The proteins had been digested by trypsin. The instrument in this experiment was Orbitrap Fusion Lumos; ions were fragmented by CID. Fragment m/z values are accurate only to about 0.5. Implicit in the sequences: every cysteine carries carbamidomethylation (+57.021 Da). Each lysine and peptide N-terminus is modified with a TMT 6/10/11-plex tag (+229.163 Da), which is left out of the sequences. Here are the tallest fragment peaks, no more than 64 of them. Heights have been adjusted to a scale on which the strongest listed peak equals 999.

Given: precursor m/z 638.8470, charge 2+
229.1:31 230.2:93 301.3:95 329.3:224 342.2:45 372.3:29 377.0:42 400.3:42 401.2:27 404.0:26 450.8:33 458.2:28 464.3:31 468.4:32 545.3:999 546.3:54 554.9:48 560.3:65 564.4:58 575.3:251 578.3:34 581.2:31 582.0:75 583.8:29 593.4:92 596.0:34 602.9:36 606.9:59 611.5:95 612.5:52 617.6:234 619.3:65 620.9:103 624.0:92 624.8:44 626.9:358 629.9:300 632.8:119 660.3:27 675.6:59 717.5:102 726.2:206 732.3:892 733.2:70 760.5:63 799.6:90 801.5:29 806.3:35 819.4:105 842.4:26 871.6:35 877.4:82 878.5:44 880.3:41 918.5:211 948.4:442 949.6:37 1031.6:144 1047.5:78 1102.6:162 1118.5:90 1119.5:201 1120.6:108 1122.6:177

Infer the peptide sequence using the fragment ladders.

Neutral mass 1275.679 Da (precursor m/z 638.8470, 2+).

y ladder, starting at 19.018 for water plus a proton, read from the C-terminus:
y 545.3: +526.3 = an unread stretch
y 660.3: +115.0 = D
y 717.5: +57.2 = G
y 877.4: +159.9 = C(+57.02)
y 948.4: +71.0 = A
Interval from the last y ion to the full peptide (MH+): 328.3 = V with the terminal +229.16

b series | from N-terminus | start H+ (1.007):
b1 329.3: +328.3 = V with the terminal +229.16
b2 400.3: +71.0 = A
b3 560.3: +160.0 = C(+57.02)
b5 732.3: +172.0 = a gap that fits A + T, or D + G (order open)
b6 819.4: +87.1 = S
b7 918.5: +99.1 = V
b8 1031.6: +113.1 = L/I
b9 1102.6: +71.0 = A
Interval from the last b ion to the full peptide (MH+ less H2O): 156.1 = R

matched_peptide = VACGDSVLAR; calculated_mass = 1275.681 Da. The steps do not tell L from I, so the letters chosen there are not shown by the ladders.

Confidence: 0.99
Marked peaks: 545.3 is y5 | 660.3 is y6 | 717.5 is y7 | 877.4 is y8 | 948.4 is y9 | 329.3 is b1 | 400.3 is b2 | 560.3 is b3 | 732.3 is b5 | 819.4 is b6 | 918.5 is b7 | 1031.6 is b8 | 1102.6 is b9 | 229.1 is y2-17 | 342.2 is y3-17 | 801.5 is b6-18 | 301.3 is a1 | 372.3 is a2 | 629.9 is precursor-18(2+) | 546.3 is y5 M+1 | 733.2 is b5 M+1 | 878.5 is y8 M+1 | 949.6 is y9 M+1